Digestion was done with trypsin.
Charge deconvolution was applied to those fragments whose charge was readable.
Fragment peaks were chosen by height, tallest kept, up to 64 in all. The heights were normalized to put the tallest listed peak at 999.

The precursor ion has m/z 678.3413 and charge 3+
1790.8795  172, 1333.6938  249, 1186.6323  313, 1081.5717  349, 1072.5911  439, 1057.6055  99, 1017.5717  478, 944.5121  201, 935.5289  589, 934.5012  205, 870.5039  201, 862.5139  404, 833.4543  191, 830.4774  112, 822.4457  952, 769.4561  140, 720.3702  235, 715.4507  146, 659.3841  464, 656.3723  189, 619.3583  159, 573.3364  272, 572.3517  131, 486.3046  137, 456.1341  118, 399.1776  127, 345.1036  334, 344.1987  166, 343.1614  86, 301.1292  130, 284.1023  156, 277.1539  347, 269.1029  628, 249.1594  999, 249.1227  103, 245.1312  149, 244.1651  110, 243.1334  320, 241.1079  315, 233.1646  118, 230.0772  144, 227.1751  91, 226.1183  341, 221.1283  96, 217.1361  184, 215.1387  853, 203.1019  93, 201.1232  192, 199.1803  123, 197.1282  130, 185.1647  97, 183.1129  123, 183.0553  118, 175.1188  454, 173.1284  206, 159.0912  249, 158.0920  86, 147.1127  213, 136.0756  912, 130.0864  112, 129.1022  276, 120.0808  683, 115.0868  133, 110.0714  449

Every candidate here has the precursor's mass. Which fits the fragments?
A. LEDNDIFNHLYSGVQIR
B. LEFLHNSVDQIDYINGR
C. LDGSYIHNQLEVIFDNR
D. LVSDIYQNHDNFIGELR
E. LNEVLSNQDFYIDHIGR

Answer: A

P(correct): 0.99
Fragment assignments: H immonium (110.0714) | F immonium (120.0808) | Y immonium (136.0756) | y1-NH3 (158.0920) | y1 (175.1188) | a2 (215.1387) | int(DN) (230.0772) | b2 (243.1334) | int(LY-CO) (249.1594) | int(LY) (277.1539) | int(NDI) (343.1614) | int(DND) (345.1036) | int(FNH) (399.1776) | y5 (572.3517) | y6 (659.3841) | y7 (822.4457) | y8 (935.5289) | y9 (1072.5911) | y10 (1186.6323) | y11 (1333.6938) | y15 (1790.8795)